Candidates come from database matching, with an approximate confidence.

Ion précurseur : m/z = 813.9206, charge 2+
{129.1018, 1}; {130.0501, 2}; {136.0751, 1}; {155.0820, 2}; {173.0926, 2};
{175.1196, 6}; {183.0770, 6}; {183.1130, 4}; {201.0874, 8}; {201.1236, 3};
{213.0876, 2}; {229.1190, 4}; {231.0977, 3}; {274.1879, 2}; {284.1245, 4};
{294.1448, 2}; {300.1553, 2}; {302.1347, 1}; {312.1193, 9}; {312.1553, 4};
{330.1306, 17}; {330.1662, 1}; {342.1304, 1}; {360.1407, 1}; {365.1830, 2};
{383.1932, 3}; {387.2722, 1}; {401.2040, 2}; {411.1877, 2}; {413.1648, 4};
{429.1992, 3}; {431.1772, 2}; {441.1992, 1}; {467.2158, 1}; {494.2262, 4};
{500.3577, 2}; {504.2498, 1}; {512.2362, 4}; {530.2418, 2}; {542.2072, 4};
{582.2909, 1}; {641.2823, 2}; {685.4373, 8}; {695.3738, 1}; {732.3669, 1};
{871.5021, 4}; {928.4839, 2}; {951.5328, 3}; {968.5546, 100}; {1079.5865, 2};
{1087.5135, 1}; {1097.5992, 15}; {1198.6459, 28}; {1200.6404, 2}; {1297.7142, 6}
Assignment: EAEVTEPGEGQLLVR 99%
Mods: none
Mass error: +0.4 ppm
Matched intensity: 89%
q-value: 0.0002
Source protein: NADP-dependent oxidoreductase YfmJ (yfmJ3, A0ABY3Z913)
Protein positions: 30-44
Order taken from the database: E1-A2, G8-E9, G10-Q11
Annotated peaks:
  175.1196 y1
  274.1879 y2
  387.2722 y3
  500.3577 y4
  685.4373 y6
  871.5021 y8
  968.5546 y9
  1097.5992 y10
  1198.6459 y11
  1297.7142 y12
  201.0874 b2
  330.1306 b3
  429.1992 b4
  530.2418 b5
  951.5328 y9-NH3
  1079.5865 y10-H2O
  183.0770 b2-H2O
  312.1193 b3-H2O
  411.1877 b4-H2O
  512.2362 b5-H2O
  641.2823 b6-H2O
  173.0926 a2
  302.1347 a3
  401.2040 a4
  155.0820 internal PG
  183.1130 internal VT-H2O
  201.1236 internal VT
  213.0876 internal TE-H2O
  229.1190 internal EV
  231.0977 internal TE
  284.1245 internal EPG
  300.1553 internal AEV
  312.1553 internal EVT-H2O
  330.1662 internal EVT
  413.1648 internal EPGE
  582.2909 internal PGEGQL

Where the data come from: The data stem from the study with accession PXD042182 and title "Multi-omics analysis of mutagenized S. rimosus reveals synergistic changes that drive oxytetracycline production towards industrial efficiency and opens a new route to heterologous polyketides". The sample originates from Streptomyces rimosus subsp. rimosus. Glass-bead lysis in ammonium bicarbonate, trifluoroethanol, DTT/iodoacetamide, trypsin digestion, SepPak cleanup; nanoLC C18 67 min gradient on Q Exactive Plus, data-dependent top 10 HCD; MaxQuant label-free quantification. The sample: material: cells. Proteolysis was carried out with trypsin. Fragments with a clear isotope pattern were recalculated as singly charged ions.